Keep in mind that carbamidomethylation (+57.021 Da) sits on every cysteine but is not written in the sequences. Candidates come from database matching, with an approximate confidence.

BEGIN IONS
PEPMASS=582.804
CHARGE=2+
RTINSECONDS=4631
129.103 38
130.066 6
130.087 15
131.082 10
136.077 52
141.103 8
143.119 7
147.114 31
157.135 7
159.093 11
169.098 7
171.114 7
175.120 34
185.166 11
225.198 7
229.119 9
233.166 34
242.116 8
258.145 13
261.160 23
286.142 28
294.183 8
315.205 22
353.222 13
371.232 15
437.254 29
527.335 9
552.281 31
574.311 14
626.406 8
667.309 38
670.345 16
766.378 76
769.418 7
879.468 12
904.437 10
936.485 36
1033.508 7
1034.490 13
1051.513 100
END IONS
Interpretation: IN(deam)GIVDDYVR
Est. probability: 99%
PTMs: deamidation on N2; Explained intensity: 59%; Bond coverage: 8 of 9; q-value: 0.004; Residues whose order the peaks leave open: Y8-V9
Annotation: immonium Y at 136.077 | GI-CO internal at 143.119 | GI internal at 171.114 | y1 at 175.120 | b2 at 229.119 | a3 at 258.145 | b3 at 286.142 | y3 at 437.254 | y4 at 552.281 | y5 at 667.309 | y6 at 766.378 | y7 at 879.468 | y8 at 936.485 | y9-H2O at 1033.508 | y9-NH3 at 1034.490 | y9 at 1051.513

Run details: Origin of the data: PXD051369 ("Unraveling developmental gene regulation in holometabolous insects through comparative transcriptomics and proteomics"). The sample was prepared from Bombyx mori. Digestion protease: trypsin. These are HCD spectra acquired on Orbitrap Exploris 480.